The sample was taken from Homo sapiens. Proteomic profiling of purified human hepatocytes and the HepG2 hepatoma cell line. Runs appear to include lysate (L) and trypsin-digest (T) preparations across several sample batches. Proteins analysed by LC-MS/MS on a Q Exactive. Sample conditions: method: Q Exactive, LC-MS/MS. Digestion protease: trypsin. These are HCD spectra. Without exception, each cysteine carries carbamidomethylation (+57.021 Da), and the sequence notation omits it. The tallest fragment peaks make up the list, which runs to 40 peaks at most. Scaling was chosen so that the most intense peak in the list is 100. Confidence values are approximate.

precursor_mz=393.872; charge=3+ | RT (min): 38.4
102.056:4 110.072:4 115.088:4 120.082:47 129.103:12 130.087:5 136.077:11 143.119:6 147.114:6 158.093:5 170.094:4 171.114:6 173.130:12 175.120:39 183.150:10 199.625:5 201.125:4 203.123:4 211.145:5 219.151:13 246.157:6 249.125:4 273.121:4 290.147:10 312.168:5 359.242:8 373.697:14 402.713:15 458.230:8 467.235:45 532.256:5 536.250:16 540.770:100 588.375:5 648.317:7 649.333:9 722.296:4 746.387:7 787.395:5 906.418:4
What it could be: {"VFERCELAR": 0.99}
Modified residues: only the fixed ones
Formula: C50H82N16O15S
Cleavages seen: 7 of 8
Protein match: Lysozyme C (LYZ, P61626)
Position in protein: 20-28
Protein's organism: Homo sapiens
Explained peaks:
imm. E	102.056
imm. F	120.082
y1-NH3	158.093
y1	175.120
a2	219.151
y2	246.157
y3	359.242
y6(2+)	402.713
y7-H2O(2+)	458.230
y7(2+)	467.235
y8-NH3(2+)	532.256
y8(2+)	540.770
y5	648.317
y6-NH3	787.395